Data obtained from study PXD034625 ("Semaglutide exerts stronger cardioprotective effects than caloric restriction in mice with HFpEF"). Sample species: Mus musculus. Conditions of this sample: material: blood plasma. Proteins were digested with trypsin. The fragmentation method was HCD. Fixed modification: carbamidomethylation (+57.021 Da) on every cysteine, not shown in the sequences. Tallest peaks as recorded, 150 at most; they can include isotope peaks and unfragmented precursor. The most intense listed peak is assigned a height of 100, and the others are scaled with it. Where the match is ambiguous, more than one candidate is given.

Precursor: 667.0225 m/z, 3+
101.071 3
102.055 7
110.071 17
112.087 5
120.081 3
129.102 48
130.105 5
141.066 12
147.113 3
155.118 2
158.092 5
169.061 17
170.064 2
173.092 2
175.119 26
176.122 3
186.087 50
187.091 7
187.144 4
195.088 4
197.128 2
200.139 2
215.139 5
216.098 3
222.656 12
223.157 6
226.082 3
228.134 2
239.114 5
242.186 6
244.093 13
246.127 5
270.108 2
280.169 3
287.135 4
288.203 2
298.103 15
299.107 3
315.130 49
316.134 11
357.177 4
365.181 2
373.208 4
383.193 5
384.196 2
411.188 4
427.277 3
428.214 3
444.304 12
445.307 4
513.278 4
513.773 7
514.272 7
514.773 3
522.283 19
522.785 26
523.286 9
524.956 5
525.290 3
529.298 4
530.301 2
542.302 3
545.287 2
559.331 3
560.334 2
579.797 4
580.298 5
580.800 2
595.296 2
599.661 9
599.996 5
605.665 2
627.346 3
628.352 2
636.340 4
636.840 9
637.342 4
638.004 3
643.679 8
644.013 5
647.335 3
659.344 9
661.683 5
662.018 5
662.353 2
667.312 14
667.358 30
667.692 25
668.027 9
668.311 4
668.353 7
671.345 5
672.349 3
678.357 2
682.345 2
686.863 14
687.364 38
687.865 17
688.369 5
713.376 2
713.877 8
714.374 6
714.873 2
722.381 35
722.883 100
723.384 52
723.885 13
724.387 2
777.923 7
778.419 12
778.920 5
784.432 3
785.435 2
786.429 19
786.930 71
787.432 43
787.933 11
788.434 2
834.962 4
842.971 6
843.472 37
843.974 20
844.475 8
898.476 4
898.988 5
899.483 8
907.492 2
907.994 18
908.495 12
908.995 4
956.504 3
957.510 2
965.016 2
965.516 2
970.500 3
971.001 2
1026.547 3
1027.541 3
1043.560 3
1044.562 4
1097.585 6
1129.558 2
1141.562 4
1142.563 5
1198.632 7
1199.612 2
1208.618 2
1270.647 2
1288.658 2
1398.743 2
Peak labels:
175.119,y1
444.304,y3
222.656,y3(2+)
559.331,y4
280.169,y4(2+)
1043.560,y8
522.283,y8(2+)
579.797,y9(2+)
636.340,y10(2+)
686.863,y11(2+)
722.381,y12(2+)
786.429,y13(2+)
842.971,y14(2+)
907.492,y15(2+)
186.087,b2
315.130,b3
428.214,b4
627.346,b6
956.504,b9
427.277,y3-NH3
542.302,y4-NH3
671.345,y5-NH3
784.432,y6-NH3
898.476,y7-NH3
513.278,y8-H2O(2+)
513.773,y8-NH3(2+)
1141.562,y9-NH3
713.376,y12-H2O(2+)
777.923,y13-NH3(2+)
169.061,b2-NH3
298.103,b3-NH3
411.188,b4-NH3
158.092,a2
287.135,a3
357.177,internal NEL
101.071,imm(Q)
102.055,imm(E)
112.087,imm(R-NH3)
170.064,b2-NH3 M+1
176.122,y1 M+1
187.091,b2 M+1
223.157,y3(2+) M+1
299.107,b3-NH3 M+1
316.134,b3 M+1
445.307,y3 M+1
514.272,y8-NH3(2+) M+1
514.773,y8-NH3(2+) M+2
560.334,y4 M+1
628.352,b6 M+1
672.349,y5-NH3 M+1
778.419,y13-NH3(2+) M+1
778.920,y13-NH3(2+) M+2
785.435,y6-NH3 M+1
957.510,b9 M+1
1044.562,y8 M+1
1142.563,y9-NH3 M+1
ID: ANELKATIDQNLEDLRR
P(correct): 99%
Elemental formula: C83H143N27O30
Calculated mass: 1998.0494 Da
Error: -1.9 ppm
Backbone bonds with an ion: 11 of 16
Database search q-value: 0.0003
Protein match: Apolipoprotein A-IV (Apoa4, P06728)
Residues: 205-221
Taxon: Mus musculus
Residues the ladder does not order: A1-N2, Q10-E13, L15-R16